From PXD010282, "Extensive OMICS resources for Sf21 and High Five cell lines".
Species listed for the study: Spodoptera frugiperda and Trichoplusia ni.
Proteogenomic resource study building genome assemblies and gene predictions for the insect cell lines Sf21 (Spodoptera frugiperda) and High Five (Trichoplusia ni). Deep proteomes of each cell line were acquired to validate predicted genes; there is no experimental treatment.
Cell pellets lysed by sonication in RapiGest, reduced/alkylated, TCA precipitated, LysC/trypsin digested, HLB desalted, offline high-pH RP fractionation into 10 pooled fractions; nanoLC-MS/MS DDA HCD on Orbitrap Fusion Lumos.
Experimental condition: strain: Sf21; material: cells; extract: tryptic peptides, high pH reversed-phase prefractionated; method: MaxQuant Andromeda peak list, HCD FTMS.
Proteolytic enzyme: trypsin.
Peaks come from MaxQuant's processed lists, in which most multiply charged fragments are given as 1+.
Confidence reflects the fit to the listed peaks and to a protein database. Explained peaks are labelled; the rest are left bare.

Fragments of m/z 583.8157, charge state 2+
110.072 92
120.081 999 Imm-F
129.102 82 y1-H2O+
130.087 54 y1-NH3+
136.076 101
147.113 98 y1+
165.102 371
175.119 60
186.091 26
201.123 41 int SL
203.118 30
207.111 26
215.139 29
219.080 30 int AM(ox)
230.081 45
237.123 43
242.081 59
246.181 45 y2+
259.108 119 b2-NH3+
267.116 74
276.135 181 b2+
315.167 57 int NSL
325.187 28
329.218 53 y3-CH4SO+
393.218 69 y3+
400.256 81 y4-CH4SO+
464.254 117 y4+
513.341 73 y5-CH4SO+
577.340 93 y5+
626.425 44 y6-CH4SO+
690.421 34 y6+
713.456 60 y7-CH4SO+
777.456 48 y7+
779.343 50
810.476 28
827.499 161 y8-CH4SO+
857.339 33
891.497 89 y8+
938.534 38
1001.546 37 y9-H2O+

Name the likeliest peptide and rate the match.
FQNSLLAM(ox)VK
Certainty: secure

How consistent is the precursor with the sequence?
The theoretical value, m/z 583.8155, yields a relative error of +0.3 ppm.

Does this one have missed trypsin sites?
Zero.

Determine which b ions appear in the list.
b2.